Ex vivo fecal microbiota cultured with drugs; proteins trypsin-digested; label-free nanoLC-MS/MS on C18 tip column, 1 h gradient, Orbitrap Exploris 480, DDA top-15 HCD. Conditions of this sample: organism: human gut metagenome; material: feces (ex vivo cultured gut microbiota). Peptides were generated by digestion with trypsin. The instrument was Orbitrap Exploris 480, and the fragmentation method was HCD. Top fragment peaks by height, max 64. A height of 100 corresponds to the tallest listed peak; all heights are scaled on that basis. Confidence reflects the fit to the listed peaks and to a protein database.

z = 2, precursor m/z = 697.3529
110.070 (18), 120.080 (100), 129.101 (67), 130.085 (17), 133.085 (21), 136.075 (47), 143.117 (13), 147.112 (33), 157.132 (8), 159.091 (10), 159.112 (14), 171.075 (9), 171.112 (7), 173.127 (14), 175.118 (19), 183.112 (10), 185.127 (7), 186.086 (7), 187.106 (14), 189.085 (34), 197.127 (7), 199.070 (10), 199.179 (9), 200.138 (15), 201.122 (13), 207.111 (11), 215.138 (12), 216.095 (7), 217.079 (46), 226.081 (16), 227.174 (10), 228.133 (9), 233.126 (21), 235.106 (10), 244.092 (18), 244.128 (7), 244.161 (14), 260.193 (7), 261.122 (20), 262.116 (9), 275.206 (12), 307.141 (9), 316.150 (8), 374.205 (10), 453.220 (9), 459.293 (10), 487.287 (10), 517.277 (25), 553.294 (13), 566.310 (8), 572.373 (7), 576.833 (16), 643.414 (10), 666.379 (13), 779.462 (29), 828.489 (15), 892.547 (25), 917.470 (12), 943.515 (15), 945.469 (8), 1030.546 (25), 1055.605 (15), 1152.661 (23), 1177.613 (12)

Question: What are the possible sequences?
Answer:
1. SEFSDGQALQALK 0.99

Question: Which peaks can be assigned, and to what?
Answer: 120.080 immonium F | 129.101 y1-H2O | 130.085 y1-NH3 | 147.112 y1 | 189.085 a2 | 199.070 b2-H2O | 217.079 b2 | 260.193 y2 | 459.293 y4 | 572.373 y5 | 643.414 y6 | 828.489 y8 | 943.515 y9 | 1030.546 y10 | 1177.613 y11

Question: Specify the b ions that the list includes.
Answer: b2.

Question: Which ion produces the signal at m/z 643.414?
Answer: Peak m/z 643.414 -> y6: the last 6 residues (ALQALK), charge 1+.

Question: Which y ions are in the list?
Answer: y1, y2, y4, y5, y6, y8, y9, y10 and y11.

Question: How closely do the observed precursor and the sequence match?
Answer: Calculated m/z: 697.3515; error: +2.0 ppm.